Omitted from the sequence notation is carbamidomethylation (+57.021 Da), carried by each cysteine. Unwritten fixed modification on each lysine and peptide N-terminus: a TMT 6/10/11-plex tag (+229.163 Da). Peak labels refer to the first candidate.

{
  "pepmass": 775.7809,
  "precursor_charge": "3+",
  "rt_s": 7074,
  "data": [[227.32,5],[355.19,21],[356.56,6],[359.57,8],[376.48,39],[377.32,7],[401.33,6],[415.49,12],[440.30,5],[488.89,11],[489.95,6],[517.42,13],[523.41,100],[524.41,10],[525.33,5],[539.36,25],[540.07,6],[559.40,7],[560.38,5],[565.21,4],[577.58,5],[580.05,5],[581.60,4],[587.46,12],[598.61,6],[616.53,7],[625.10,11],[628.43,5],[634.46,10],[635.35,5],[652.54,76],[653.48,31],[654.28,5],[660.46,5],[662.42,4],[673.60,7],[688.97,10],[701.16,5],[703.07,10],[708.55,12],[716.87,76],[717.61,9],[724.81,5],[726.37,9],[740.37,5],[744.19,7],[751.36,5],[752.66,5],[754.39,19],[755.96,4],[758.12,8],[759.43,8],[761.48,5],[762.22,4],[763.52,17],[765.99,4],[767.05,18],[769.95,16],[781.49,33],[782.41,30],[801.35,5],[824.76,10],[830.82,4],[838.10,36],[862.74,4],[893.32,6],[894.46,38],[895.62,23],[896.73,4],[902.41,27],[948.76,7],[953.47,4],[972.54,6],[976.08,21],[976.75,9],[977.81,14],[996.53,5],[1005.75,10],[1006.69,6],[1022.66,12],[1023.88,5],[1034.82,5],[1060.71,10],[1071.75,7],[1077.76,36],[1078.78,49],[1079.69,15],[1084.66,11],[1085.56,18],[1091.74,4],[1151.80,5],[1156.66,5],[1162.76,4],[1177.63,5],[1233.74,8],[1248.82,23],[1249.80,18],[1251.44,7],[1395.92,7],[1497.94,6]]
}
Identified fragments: {"y1+ +K": 376.48, "y2+ +F": 523.41, "y4+ +EE": 781.49, "y5+ +I": 894.46, "y6+ +Q": 1022.66, "y7+ +E": 1151.80, "y8+ +P": 1248.82, "y8++": 625.10, "b1+ +K": 587.46, "b3++ +IE": 415.49, "b4+ +F": 976.75, "b4++": 488.89, "b5+ +T": 1077.76, "b5++": 539.36, "b8++ +PEQ": 716.87, "b11++ +IEE": 902.41, "y3-H2O+": 634.46, "y4-H2O+": 763.52, "b5-NH3+": 1060.71, "y3+ or b7++": 652.54, "precursor-H2O+++": 769.95, "y1+ isotope": 377.32, "y2+ isotope": 524.41, "y3-H2O+ isotope": 635.35, "y5+ isotope": 895.62, "y8+ isotope": 1249.80}
Candidate: KIEFTPEQIEEFK (0.99)
Modifications: only the fixed ones
Molecular formula: C100[13C]12H176N19[15N]3O30
Error: -1.2 ppm
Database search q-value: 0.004
Measured neutral mass: 2324.321 Da
Cleavage: one end was not made by the enzyme
Residues whose order the peaks leave open: I2-E3

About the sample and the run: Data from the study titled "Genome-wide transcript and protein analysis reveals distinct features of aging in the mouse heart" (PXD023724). The sample is from Mus musculus. enzyme=trypsin. Fragmentation was carried out by CID, with Orbitrap Fusion as the instrument. Fragment masses are of low resolution, good to about 0.5 m/z.